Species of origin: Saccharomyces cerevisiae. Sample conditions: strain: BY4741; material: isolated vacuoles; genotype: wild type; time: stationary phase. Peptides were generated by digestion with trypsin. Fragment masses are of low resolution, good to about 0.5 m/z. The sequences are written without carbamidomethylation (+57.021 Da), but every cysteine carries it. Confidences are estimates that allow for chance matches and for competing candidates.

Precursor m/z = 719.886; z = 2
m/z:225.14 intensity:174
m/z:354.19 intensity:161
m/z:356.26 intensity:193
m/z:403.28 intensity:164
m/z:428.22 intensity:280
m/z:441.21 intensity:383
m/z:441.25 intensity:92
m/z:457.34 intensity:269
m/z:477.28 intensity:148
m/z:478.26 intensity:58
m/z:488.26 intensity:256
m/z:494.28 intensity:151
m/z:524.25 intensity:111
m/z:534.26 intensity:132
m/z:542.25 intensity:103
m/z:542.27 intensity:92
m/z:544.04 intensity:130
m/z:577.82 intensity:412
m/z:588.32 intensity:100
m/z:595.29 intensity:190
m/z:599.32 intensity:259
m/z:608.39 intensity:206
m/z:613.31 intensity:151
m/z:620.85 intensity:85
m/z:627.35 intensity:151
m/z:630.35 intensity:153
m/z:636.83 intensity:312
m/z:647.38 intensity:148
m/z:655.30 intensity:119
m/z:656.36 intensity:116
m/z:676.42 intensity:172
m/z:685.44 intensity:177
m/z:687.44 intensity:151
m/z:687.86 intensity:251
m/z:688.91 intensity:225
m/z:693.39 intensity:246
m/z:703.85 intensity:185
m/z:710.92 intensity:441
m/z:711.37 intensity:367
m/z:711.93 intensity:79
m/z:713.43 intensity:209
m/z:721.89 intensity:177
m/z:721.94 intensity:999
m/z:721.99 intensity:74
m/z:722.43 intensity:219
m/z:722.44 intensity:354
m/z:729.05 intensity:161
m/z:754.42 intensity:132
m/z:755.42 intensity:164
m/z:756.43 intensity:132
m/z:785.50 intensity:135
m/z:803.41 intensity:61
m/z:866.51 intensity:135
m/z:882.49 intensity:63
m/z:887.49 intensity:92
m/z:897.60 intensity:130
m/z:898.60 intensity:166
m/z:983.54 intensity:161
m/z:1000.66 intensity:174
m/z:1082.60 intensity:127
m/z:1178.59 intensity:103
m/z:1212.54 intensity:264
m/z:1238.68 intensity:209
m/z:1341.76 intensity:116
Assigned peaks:
y6 685.44
y8 +LV 897.60
y12(2+) 676.42
b2 +SH 225.14
b3 +E 354.19
b4 +S 441.21
b5 +T 542.25
b6 +L 655.30
b7 +V 754.42
b8 +Q 882.49
b9 +T 983.54
b5-H2O 524.25
prec-H2O(2+) 710.92
Proposed peptide: SHESTLVQTPALR
Estimated probability: 0.99
Modified residues: none | Molecular formula: C61H103N19O21 | Bonds covered: 9 of 12 | Protein: Importin subunit alpha (SRP1, Q02821) | Species: Saccharomyces cerevisiae | Termini: one end was not made by the enzyme